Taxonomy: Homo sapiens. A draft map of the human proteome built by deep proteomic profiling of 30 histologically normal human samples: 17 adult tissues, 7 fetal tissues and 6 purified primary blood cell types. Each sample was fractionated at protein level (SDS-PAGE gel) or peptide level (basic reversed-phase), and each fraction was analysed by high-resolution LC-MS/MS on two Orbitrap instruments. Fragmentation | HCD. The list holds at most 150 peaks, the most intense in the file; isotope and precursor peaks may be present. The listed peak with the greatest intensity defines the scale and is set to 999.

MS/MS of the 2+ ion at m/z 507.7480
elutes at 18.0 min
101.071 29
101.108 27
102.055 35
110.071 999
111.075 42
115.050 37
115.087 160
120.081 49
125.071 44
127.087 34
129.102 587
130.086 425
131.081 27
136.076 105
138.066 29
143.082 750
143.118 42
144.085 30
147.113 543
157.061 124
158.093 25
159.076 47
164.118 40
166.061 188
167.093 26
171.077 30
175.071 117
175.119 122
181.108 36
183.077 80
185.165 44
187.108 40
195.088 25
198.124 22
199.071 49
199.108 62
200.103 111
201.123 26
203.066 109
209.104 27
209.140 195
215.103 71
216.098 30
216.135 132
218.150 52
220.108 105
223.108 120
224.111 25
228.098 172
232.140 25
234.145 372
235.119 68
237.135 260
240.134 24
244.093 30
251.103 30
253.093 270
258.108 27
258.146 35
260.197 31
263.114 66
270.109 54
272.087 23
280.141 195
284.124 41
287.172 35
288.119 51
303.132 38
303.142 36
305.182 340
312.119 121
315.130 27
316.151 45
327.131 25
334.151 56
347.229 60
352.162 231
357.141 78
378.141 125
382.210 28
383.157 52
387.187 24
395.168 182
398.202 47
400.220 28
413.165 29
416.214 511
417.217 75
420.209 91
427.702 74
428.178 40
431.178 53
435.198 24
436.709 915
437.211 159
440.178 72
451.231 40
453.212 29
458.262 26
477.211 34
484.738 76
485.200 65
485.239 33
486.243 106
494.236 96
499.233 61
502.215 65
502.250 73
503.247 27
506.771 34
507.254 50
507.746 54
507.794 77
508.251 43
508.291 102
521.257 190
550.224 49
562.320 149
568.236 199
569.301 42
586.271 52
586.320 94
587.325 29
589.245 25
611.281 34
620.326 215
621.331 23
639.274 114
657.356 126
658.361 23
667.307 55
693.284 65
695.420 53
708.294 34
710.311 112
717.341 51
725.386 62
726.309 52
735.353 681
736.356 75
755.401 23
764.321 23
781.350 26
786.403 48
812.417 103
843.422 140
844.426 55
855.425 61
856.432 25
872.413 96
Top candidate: (carb)-VHDVTDASK
Chance of being right: 0.99
Theoretical neutral mass: 1013.4778 Da
Precursor mass error: +3.6 ppm
Taxon: Homo sapiens
Order not shown by the fragments: none
Fragment ions: 101.108 -> imm. K, 110.071 -> imm. H, 111.075 -> imm. H M+1, 115.087 -> a1, 129.102 -> y1-18, 130.086 -> y1-17, 131.081 -> internal AS-28, 143.082 -> b1, 144.085 -> b1 M+1, 147.113 -> y1, 159.076 -> internal AS, 187.108 -> internal DV-28, 201.123 -> internal VT, 215.103 -> internal DV, 216.135 -> y2-18, 234.145 -> y2, 253.093 -> internal HD, 270.109 -> internal TDA-18, 280.141 -> b2, 287.172 -> y3-18, 288.119 -> internal TDA, 305.182 -> y3, 316.151 -> internal DVT, 352.162 -> internal HDV, 387.187 -> internal VTDA, 395.168 -> b3, 420.209 -> y4, 427.702 -> y8-18^2+, 431.178 -> internal DVTD, 436.709 -> y8^2+, 437.211 -> y8^2+ M+1, 453.212 -> internal HDVT, 494.236 -> b4, 499.233 -> parent-17^2+, 503.247 -> y5-18, 507.746 -> parent^2+, 508.251 -> parent^2+ M+1, 521.257 -> y5, 620.326 -> y6, 621.331 -> y6 M+1, 710.311 -> b6, 717.341 -> y7-18, 735.353 -> y7, 736.356 -> y7 M+1, 781.350 -> b7, 872.413 -> y8